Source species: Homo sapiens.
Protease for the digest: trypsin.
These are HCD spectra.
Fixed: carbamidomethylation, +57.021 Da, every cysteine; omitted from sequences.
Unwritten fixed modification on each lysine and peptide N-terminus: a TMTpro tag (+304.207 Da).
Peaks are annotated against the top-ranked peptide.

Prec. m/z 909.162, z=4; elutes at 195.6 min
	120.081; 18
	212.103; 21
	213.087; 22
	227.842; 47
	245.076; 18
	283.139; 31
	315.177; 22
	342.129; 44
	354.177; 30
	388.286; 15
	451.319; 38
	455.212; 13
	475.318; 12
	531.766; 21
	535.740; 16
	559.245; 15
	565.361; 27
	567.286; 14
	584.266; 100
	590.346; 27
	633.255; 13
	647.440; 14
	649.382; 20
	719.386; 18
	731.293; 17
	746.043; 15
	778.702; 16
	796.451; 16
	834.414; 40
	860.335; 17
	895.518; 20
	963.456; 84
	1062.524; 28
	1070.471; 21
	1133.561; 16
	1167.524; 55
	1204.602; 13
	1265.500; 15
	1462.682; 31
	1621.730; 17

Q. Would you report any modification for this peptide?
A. Yes. To be listed: phosphorylation on S30.

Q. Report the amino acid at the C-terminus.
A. Arginine (R)

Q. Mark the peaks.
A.
internal PN 212.103
internal PD 213.087
internal DE 245.076
internal PNA 283.139
y3-H3PO4 315.177
internal PDE 342.129
internal PNAA 354.177
internal PDEI 455.212
b2 475.318
y10-H3PO4^2 535.740
y5-H3PO4 559.245
y11-H3PO4^2 584.266
b3 590.346
y11^2 633.255
b4 719.386
y7-H3PO4 731.293
b5 834.414
y8-H3PO4 860.335
b6 963.456
b7 1062.524
y10-H3PO4 1070.471
b8 1133.561
y11-H3PO4 1167.524
b9 1204.602
y11 1265.500
b11 1462.682
y15-H3PO4 1621.730

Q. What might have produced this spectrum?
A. GIDEDEVAAEEPNAAVPDEIPPLEGDEDAS[+79.9663]R, probability 99%